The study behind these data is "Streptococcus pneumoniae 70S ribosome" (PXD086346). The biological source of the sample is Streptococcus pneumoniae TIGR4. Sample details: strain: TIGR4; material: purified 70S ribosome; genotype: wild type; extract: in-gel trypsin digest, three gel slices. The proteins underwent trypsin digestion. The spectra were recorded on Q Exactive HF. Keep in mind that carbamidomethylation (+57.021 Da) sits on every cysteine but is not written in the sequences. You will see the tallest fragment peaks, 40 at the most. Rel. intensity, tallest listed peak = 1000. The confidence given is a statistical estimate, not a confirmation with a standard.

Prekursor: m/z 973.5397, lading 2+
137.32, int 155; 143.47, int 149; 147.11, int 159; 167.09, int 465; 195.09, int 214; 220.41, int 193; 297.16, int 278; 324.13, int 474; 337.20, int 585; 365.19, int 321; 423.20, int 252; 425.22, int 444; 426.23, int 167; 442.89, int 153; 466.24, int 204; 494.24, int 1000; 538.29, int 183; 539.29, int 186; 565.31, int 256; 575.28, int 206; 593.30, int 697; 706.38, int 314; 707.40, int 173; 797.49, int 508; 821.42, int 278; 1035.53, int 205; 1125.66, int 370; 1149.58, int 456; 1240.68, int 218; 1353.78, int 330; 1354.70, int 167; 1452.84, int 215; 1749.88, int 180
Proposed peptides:
1. AVGHEVIDTLNPAQQIIK [0.90]
Modifications: none
Formula: C86H144N24O27
Monoisotopic mass: 1945.0633 Da
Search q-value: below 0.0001
Protein: Signal recognition particle protein (ffh, A0A0H2UQC2)
Protein positions: 60-77
Protein's organism: Streptococcus pneumoniae
Precursor neutral mass: 1945.065 Da
Residues whose order the peaks leave open: A1-H4, T9-L10, P12-I17
Peak annotations: 147.11: y1 | 167.09: int. GH-CO | 195.09: int. GH | 297.16: int. PAQ | 324.13: int. GHE | 337.20: a4 | 365.19: b4 | 426.23: int. TLNP | 466.24: a5 | 494.24: b5 | 565.31: a6 | 593.30: b6 | 706.38: b7 | 797.49: y7 | 821.42: b8 | 1035.53: b10 | 1125.66: y10 | 1149.58: b11 | 1240.68: y11 | 1353.78: y12 | 1452.84: y13